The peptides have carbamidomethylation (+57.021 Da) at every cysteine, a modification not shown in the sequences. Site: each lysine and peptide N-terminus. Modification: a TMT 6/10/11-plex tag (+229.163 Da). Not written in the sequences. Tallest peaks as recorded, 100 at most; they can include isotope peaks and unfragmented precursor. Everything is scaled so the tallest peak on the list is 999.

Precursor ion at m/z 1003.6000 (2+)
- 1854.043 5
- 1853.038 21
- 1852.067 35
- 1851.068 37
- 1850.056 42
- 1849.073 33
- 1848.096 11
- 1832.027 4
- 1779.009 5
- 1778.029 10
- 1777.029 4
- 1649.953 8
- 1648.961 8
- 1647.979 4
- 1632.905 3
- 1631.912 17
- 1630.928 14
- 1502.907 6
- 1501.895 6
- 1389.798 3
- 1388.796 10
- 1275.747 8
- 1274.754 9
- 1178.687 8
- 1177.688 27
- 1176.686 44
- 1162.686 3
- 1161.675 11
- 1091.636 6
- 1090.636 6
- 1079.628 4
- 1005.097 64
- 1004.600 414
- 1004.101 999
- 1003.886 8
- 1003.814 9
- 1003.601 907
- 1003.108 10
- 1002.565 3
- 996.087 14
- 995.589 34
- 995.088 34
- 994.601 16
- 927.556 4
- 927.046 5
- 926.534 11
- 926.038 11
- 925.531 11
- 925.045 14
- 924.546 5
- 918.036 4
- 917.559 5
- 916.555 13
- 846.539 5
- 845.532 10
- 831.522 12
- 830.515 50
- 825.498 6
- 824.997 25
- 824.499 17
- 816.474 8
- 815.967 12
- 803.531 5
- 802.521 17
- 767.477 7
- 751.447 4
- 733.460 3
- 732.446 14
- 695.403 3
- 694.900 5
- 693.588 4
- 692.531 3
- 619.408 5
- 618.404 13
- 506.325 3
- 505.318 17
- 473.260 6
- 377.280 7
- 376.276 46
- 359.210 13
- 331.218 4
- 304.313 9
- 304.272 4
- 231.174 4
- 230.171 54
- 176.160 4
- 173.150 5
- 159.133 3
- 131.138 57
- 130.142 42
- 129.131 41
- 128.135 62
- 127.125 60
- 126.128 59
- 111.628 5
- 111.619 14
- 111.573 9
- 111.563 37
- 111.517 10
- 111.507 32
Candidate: ENKPYALNLEK, probability 0.99
Modifications: only the fixed ones
Calculated monoisotopic mass: 2005.1817 Da
Explained intensity: 87%
Bond coverage: 10 of 10
Precursor neutral mass: 2005.185 Da
Peak labels: 126.128 tag reporter | 127.125 tag reporter | 128.135 tag reporter | 129.131 tag reporter | 130.142 tag reporter | 131.138 tag reporter | 230.171 cleaved tag | 231.174 cleaved tag M+1 | 331.218 a1 | 359.210 b1 | 376.276 y1 | 377.280 y1 M+1 | 473.260 b2 | 505.318 y2 | 506.325 y2 M+1 | 618.404 y3 | 619.408 y3 M+1 | 694.900 b8++ | 695.403 b8++ M+1 | 732.446 y4 | 751.447 b9++ | 767.477 y9++ | 802.521 a3 | 803.531 a3 M+1 | 815.967 b10++ | 816.474 b10++ M+1 | 824.499 y10++ | 824.997 y10++ M+1 | 825.498 y10++ M+2 | 830.515 b3 | 831.522 b3 M+1 | 845.532 y5 | 846.539 y5 M+1 | 994.601 precursor-H2O++ | 995.088 precursor-NH3++ | 995.589 precursor-NH3++ M+1 | 996.087 precursor-NH3++ M+2 | 1003.601 precursor++ | 1004.101 precursor++ M+1 | 1004.600 precursor++ M+2 | 1005.097 precursor++ M+3 | 1079.628 y7 | 1090.636 b5 | 1091.636 b5 M+1 | 1161.675 b6 | 1162.686 b6 M+1 | 1176.686 y8 | 1177.688 y8 M+1 | 1178.687 y8 M+2 | 1274.754 b7 | 1275.747 b7 M+1 | 1388.796 b8 | 1389.798 b8 M+1 | 1501.895 b9 | 1502.907 b9 M+1 | 1630.928 b10 | 1647.979 y10

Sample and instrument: Sample species: Rattus norvegicus. The sample: material: adenohypophysis; multiplexed conditions: negative control and GnRH (gonadorelin) treated. Protein cleavage by trypsin. The peptide ions were fragmented by HCD; the mass spectrometer was Q Exactive HF.